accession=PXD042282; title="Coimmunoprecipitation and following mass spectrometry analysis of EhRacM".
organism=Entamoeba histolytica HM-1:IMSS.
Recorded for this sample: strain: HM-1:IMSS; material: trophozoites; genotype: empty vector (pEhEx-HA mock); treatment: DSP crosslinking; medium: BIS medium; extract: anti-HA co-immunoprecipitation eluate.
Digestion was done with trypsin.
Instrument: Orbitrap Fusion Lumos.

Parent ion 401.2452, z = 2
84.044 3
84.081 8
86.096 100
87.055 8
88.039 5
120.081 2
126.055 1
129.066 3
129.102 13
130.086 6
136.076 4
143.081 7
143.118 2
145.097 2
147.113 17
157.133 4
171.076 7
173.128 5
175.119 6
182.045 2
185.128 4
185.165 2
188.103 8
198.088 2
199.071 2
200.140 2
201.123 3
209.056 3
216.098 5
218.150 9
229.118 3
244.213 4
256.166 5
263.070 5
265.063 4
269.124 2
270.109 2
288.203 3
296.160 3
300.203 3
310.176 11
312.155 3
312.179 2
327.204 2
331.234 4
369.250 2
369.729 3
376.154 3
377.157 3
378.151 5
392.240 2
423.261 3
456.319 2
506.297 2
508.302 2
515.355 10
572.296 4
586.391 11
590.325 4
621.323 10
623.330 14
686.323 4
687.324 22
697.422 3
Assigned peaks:
y1 +K 147.113
y2 +A 218.150
y3 +I 331.234
y5 +IA 515.355
y6 +A 586.391
b2 +NT 216.098
y1-H2O 129.102
y1-NH3 130.086
y2-H2O 200.140
y2-NH3 201.123
b2-H2O 198.088
b2-NH3 199.071
b3-H2O 269.124
b3-NH3 270.109
a1 87.055
a2 188.103
precursor-H2O(2+) 392.240
internal AI-CO 157.133
internal AI 185.128
internal AIA 256.166
internal AIAI 369.250
imm K-NH3 84.081
imm L/I 86.096
Putative IDs:
- NTAIAIAK: 99%
Molecular formula: C35H64N10O11
Error: +0.3 ppm
Share of listed intensity explained: 56%
Cleavages seen: 5 of 7
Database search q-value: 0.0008
Source protein: ethanolamine kinase (EHI_152340, C4LSS1)
Protein positions: 173-180
Species: Entamoeba histolytica
Observed mass: 800.476 Da